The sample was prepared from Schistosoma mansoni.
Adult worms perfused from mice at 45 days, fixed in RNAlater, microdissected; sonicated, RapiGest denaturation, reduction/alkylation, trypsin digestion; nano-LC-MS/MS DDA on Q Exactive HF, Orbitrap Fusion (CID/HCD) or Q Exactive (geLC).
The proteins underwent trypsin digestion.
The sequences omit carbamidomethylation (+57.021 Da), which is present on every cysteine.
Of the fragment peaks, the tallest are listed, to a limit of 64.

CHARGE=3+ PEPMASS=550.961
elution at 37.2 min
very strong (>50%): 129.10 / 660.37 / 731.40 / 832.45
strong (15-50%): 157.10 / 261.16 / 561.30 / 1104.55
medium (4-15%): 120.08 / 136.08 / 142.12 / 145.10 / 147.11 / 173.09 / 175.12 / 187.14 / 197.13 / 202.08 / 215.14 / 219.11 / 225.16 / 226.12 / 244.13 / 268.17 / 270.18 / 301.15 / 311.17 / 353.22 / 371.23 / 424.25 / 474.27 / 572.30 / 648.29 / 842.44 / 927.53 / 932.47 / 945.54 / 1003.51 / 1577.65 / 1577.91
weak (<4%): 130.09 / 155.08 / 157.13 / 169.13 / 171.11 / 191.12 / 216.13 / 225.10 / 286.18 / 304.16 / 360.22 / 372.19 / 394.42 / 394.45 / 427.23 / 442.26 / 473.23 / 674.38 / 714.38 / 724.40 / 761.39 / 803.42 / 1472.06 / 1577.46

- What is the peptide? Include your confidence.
  SKFAITAEELKEER
Confidence: very likely, 95%
Close rivals: nothing close

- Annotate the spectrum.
  * 175.12 = y1
* 304.16 = y2
* 561.30 = y4
* 674.38 = y5
* 803.42 = y6
* 932.47 = y7
* 1003.51 = y8
* 1104.55 = y9
* 216.13 = b2
* 120.08 = imm(F)
Probably co-isolated: GVLTAVSNVNK/2 at m/z 551.32, with y1 147.11, b2 157.10, y2 261.16, b3 270.18, y3 360.22, b4 371.23, b5 442.26, y4 474.27, y6 660.37, y7 731.40, y8 832.45, y9 945.54